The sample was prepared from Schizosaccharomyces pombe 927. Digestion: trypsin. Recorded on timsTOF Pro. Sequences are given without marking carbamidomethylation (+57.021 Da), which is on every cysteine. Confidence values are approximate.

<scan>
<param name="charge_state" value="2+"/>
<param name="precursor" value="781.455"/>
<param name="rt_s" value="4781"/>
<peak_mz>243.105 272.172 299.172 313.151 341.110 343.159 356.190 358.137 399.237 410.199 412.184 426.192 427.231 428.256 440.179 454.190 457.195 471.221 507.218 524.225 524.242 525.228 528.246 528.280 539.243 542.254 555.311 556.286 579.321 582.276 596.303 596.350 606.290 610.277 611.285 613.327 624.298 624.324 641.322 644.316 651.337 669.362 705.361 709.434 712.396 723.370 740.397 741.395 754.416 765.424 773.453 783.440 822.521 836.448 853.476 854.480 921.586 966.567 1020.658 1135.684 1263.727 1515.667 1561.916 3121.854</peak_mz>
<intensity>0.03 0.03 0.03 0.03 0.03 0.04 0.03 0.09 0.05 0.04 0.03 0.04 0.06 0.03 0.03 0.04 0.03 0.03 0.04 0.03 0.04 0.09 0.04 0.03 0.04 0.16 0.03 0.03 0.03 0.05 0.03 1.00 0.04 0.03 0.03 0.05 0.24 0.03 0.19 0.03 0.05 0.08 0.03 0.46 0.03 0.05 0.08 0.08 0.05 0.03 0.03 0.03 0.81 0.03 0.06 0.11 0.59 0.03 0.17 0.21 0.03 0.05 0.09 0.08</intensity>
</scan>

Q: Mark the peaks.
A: 272.172: y(2) +PR; 428.256: y(4) +GV; 596.350: y(6) +PA; 709.434: y(7) +I; 822.521: y(8) +I; 921.586: y(9) +V; 1020.658: y(10) +V; 1135.684: y(11) +D; 1263.727: y(13) +GA; 299.172: b(3) +ALN; 356.190: b(4) +G; 427.231: b(5) +A; 542.254: b(6) +D; 641.322: b(7) +V; 740.397: b(8) +V; 853.476: b(9) +I; 966.567: b(10) +I; 579.321: y(6)-NH3; 410.199: b(5)-NH3; 524.242: b(6)-H2O; 525.228: b(6)-NH3; 624.298: b(7)-NH3; 723.370: b(8)-NH3; 836.448: b(9)-NH3; 399.237: a(5); 613.327: a(7); 712.396: a(8); 343.159: internal-GADV; 358.137: internal-NGAD

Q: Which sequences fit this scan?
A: ALNGADVVIIPAGVPR
Probability correct: 0.99
Also possible: none close

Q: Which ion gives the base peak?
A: For m/z 596.350, the assignment is y(6): the last 6 residues (PAGVPR), charge 1+.